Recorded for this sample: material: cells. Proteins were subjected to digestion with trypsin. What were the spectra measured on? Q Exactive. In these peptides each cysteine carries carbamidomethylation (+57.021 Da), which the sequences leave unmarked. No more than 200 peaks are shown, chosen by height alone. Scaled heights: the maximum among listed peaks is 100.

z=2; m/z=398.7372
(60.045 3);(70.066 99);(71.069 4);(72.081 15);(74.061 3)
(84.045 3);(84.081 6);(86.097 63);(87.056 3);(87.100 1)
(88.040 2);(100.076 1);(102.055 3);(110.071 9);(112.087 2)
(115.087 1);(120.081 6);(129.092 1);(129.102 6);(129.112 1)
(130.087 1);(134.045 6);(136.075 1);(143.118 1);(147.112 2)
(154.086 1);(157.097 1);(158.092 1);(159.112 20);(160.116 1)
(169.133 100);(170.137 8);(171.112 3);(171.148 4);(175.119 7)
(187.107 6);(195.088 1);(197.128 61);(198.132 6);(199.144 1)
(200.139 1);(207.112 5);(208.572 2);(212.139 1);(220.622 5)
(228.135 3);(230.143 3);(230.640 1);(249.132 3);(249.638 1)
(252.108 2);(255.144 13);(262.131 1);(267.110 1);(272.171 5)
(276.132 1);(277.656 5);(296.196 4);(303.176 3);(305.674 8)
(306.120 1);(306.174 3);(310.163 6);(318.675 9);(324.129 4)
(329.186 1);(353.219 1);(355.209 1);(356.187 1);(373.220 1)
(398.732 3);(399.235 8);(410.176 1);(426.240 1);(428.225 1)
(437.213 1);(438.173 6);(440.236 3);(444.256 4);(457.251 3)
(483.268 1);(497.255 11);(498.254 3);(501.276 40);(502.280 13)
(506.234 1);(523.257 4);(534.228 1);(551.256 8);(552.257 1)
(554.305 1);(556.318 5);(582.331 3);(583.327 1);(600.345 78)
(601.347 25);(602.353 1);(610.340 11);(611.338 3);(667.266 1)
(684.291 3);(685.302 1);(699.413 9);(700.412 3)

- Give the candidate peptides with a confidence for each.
  PVVGATPR
Estimated probability: 99%

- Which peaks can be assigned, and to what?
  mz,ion
175.119,y1
272.171,y2
373.220,y3
444.256,y4
501.276,y5
600.345,y6
699.413,y7
197.128,b2
296.196,b3
353.219,b4
158.092,y1-NH3
255.144,y2-NH3
355.209,y3-H2O
483.268,y5-H2O
582.331,y6-H2O
169.133,a2
129.102,int VG-CO
157.097,int VG
171.148,int VV-CO
199.144,int VV
228.135,int VGA
70.066,immonium P
72.081,immonium V
74.061,immonium T
112.087,immonium R-NH3
129.112,immonium R
71.069,immonium P isotope
170.137,a2 isotope
198.132,b2 isotope
502.280,y5 isotope
601.347,y6 isotope
602.353,y6 2nd isotope
700.412,y7 isotope

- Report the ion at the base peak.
  Ion: a2. m/z: 169.133. Corresponds to the first 2 residues (PV), charge 1+, minus CO.

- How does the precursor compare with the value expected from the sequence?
  Using the theoretical m/z of 398.7374, one obtains an error of -0.6 ppm.

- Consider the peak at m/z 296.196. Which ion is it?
  What appears at m/z 296.196 is b3, namely the first 3 residues (PVV), charge 1+.